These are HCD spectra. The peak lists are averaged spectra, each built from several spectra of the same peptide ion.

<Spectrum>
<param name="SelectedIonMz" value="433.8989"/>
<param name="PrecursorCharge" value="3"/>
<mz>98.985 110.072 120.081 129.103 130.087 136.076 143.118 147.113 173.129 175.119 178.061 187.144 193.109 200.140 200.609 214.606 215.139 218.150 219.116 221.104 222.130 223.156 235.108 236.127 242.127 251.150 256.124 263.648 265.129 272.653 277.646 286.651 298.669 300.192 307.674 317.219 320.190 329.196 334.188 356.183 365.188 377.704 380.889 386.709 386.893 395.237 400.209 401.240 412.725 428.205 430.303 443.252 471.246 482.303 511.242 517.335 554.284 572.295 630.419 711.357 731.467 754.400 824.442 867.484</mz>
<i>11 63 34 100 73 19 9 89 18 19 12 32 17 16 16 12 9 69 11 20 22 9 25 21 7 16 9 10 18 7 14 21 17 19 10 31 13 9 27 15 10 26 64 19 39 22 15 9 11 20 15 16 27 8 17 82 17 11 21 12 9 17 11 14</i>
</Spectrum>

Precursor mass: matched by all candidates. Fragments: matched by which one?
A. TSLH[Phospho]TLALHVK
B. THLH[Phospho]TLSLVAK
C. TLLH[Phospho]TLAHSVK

THLH[Phospho]TLSLVAK, candidate B. Matched b and y ions by option: 1 for A, 7 for B and 2 for C.

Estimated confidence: almost certain, 99%
Assignments:
- 147.113: y1
- 218.150: y2
- 317.219: y3
- 430.303: y4
- 517.335: y5
- 630.419: y6
- 731.467: y7
- 129.103: y1-H2O
- 130.087: y1-NH3
- 200.140: y2-H2O
- 300.192: y3-NH3
- 221.104: b2-H2O
- 334.188: b3-H2O
- 401.240: p-H3PO4+++
- 110.072: immonium H